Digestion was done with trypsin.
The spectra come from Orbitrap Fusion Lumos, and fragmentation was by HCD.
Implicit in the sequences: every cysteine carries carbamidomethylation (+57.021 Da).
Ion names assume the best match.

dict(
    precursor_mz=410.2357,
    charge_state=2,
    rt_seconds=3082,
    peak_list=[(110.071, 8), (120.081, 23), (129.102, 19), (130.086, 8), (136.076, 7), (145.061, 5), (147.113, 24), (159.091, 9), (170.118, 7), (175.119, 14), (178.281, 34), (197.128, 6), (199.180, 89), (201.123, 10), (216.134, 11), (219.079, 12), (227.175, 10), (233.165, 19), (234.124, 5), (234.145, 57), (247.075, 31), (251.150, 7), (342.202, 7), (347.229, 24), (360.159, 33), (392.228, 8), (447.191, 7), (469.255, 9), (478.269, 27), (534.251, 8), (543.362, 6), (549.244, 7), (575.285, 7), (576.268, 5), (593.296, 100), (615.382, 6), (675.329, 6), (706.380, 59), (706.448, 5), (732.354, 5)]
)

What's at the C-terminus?
Residue: lysine (K).

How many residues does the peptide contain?
7 amino acid residues.

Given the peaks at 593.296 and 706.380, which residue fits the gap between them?
Delta = 113.084; match: leucine or isoleucine (L/I) (residue mass 113.084).

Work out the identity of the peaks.
147.113 y(1), 234.145 y(2), 347.229 y(3), 478.269 y(4), 593.296 y(5), 706.380 y(6), 227.175 b(2), 342.202 b(3), 129.102 y(1)-H2O, 130.086 y(1)-NH3, 216.134 y(2)-H2O, 575.285 y(5)-H2O, 576.268 y(5)-NH3, 199.180 a(2), 201.123 int(LS), 219.079 int(DM-CO), 247.075 int(DM), 360.159 int(LDM), 447.191 int(DMLS)

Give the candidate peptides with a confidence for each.
LLDMLSK
Estimated confidence: 0.99